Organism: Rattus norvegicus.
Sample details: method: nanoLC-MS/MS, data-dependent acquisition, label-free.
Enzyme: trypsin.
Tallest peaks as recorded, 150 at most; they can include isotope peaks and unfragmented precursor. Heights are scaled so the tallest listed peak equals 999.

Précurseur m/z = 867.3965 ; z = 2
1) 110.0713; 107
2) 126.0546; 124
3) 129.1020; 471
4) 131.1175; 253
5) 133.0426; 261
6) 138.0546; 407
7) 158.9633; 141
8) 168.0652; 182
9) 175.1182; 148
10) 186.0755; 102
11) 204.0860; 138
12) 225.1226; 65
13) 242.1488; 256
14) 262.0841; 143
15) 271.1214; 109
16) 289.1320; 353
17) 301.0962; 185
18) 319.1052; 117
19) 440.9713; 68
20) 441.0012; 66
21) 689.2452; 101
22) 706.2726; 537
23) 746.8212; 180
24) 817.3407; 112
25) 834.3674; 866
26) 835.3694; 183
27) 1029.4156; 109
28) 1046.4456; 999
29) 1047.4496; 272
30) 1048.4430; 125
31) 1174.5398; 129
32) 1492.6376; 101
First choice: LQGTC(+57.02)KPDKPNC(+57.02)C(+57.02)R, probability 90%
Modified residues: carbamidomethylation on C5, carbamidomethylation on C12 and carbamidomethylation on C13
Formula: C68H116N24O23S3
Intensity explained: 69%
Cleavages seen: 6 of 13
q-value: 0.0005
Stretches of unproven order: L1-Q2, G3-C5, P7-D8, P10-C13
Peak annotations:
- y8, 1046.4456
- y6, 834.3674
- y5, 706.2726
- int(C(+57.02)K), 289.1320
- y8 M+1, 1047.4496
- Imm-C(cam), 133.0426
- b2, 242.1488
- int(GTC(+57.02)-H2O), 301.0962
- y6 M+1, 835.3694
- y12(2+), 746.8212
- y1, 175.1182
- int(TC(+57.02)), 262.0841
- y9, 1174.5398
- int(GTC(+57.02)), 319.1052
- y6-NH3, 817.3407
- y8-NH3, 1029.4156
- y12, 1492.6376
- y5-NH3, 689.2452
- b2-NH3, 225.1226